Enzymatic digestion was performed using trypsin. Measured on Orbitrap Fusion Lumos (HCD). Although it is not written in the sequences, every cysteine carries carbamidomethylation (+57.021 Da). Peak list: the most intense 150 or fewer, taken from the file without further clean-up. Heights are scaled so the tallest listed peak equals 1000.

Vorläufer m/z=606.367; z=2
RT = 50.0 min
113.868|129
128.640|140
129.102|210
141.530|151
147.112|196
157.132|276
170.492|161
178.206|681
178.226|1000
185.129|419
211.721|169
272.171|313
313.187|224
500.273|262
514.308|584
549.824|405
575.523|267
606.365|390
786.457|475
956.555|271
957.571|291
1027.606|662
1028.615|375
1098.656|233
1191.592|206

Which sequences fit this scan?
  IAAGIFK(gg)HLK (firm)

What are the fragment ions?
y1-H2O = 129.102; y1 = 147.112; a2 = 157.132; b2 = 185.129; b4 = 313.187; y8++ = 514.308; y9++ = 549.824; precursor++ = 606.365; y5 = 786.457; y7 = 956.555; y8 = 1027.606; y8 isotope = 1028.615; y9 = 1098.656

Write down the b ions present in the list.
b2 and b4.

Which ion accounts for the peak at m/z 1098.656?
The peak at m/z 1098.656 is assigned to y9, which represents the last 9 residues (AAGIFKHLK), charge 1+.

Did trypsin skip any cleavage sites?
Zero missed sites.

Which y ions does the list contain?
y1, y5, y7, y8 and y9.